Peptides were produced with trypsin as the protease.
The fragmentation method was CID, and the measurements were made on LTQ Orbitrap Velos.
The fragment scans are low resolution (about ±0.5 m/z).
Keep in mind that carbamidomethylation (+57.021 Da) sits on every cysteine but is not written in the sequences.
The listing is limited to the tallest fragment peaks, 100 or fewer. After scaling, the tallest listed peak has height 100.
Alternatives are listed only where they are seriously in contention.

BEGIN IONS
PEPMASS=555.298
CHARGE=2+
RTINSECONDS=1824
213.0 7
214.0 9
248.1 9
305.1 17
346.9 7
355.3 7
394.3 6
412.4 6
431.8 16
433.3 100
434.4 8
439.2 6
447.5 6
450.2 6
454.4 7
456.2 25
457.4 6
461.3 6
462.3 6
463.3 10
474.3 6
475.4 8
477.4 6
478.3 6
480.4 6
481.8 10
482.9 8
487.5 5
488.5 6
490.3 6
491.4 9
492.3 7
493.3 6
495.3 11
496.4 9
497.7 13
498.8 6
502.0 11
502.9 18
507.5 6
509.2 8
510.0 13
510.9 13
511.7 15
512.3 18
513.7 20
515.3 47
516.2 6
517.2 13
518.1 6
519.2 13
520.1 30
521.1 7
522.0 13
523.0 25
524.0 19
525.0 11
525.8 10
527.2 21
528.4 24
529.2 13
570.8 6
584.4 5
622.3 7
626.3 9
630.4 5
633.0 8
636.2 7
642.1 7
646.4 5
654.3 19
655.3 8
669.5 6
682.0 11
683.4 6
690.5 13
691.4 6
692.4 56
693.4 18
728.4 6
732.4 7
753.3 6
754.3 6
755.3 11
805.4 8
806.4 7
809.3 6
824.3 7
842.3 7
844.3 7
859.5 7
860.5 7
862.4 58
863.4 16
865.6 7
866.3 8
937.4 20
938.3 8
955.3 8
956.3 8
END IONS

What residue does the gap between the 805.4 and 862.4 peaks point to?
A difference of 57.0 is observed; it matches glycine (G), residue mass 57.0.

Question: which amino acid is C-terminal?
Lysine, symbol K.

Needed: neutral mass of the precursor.
The expression (m/z − 1.00728) × 2 evaluates to 1108.581 Da.

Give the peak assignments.
y3 +SIK(+8) (355.3), y4 +T (456.2), y6 +HV (692.4), y7 +L (805.4), y8 +G (862.4), y8^2 (431.8), b2 +SC (248.1), b3 +G (305.1), b6 +LHV (654.3), b7 +T (755.3), b8 +S (842.3), b9 +I (955.3), y4-NH3 (439.2), b6-H2O (636.2), b8-H2O (824.3), b9-H2O (937.4), a5 (527.2), a6 (626.3), y4 isotope (457.4), b6 isotope (655.3), y6 isotope (693.4), y8 isotope (863.4), b9-H2O isotope (938.3)

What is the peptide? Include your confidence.
SCGLHVTSIK(+8)
Probability: 0.99

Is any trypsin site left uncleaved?
Missed sites: 0.